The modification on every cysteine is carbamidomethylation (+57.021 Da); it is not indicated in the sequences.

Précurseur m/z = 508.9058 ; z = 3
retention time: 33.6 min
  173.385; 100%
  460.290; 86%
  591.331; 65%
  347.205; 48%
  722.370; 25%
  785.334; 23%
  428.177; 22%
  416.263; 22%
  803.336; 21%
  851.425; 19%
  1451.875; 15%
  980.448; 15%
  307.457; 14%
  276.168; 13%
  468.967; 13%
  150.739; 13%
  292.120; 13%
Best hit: EAGSTVEEMMIATR
Match confidence: very high, 99%
Modified residues: none
Elemental formula: C61H105N17O24S2
Monoisotopic mass: 1523.6960 Da
Bond coverage: 7 of 13
Organism: Ferrimicrobium acidiphilum
Neutral mass: 1523.696 Da
Order taken from the database: E1-V6, T13-R14
What each peak is: 276.168: y2; 347.205: y3; 428.177: b5-H2O; 460.290: y4; 591.331: y5; 722.370: y6; 785.334: b8-H2O; 803.336: b8; 851.425: y7; 980.448: y8

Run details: Taxon: Ferrimicrobium acidiphilum DSM 19497. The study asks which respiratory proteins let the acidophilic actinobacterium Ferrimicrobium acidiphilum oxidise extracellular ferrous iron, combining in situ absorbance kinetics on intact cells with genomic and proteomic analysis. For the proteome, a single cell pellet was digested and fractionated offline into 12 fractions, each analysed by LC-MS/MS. Sample details: strain: DSM 19497; material: cells. Protease: trypsin. MS instrument: Orbitrap Fusion | fragmentation: HCD.